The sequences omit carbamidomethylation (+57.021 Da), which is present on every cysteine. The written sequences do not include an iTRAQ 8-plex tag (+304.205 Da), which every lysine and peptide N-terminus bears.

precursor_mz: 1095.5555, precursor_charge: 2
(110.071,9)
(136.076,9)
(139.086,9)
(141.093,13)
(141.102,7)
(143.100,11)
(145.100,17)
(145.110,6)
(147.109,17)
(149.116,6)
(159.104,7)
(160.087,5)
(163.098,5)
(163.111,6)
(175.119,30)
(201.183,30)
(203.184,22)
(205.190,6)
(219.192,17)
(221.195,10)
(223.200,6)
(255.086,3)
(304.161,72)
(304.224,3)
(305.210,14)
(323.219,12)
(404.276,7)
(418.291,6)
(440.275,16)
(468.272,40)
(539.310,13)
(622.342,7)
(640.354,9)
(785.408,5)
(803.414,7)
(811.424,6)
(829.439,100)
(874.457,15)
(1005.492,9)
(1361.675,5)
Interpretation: YATYAMLAGDPSILDER - very high, 99%
Elemental formula: C90[13C]7H152N23[15N]O31S; Precursor error: -0.8 ppm; Explained intensity: 60%; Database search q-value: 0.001; Protein: Allophycocyanin beta subunit (apcB, B0JRU8); Location: 91-107; Organism: Microcystis aeruginosa; Precursor neutral mass: 2189.096 Da; Residues the ladder does not order: L7-D10, P11-D15
Ion assignments:
(110.071,9) = none
(136.076,9) = immonium Y
(139.086,9) = none
(141.093,13) = none
(141.102,7) = none
(143.100,11) = none
(145.100,17) = none
(145.110,6) = none
(147.109,17) = none
(149.116,6) = none
(159.104,7) = none
(160.087,5) = none
(163.098,5) = none
(163.111,6) = none
(175.119,30) = y1
(201.183,30) = none
(203.184,22) = none
(205.190,6) = none
(219.192,17) = none
(221.195,10) = none
(223.200,6) = none
(255.086,3) = none
(304.161,72) = y2
(304.224,3) = none
(305.210,14) = cleaved tag
(323.219,12) = none
(404.276,7) = none
(418.291,6) = none
(440.275,16) = a1
(468.272,40) = b1
(539.310,13) = b2
(622.342,7) = b3-H2O
(640.354,9) = b3
(785.408,5) = b4-H2O
(803.414,7) = b4
(811.424,6) = y7-H2O
(829.439,100) = y7
(874.457,15) = b5
(1005.492,9) = b6
(1361.675,5) = b10

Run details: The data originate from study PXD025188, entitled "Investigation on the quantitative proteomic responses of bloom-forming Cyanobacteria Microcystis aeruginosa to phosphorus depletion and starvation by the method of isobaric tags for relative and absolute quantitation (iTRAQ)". The material is from Microcystis aeruginosa. Sample details: strain: FACHB-905; material: cells; medium: BG-11 with varied phosphorus; time: 7 days; mixed conditions: phosphorus 5.4 mg/L (2 replicates), 0.054 mg/L (3 replicates), 0 mg/L (3 replicates); fraction: SCX fraction 10. The peptides come from proteins digested with trypsin. The instrument was Q Exactive HF, and the fragmentation method was HCD.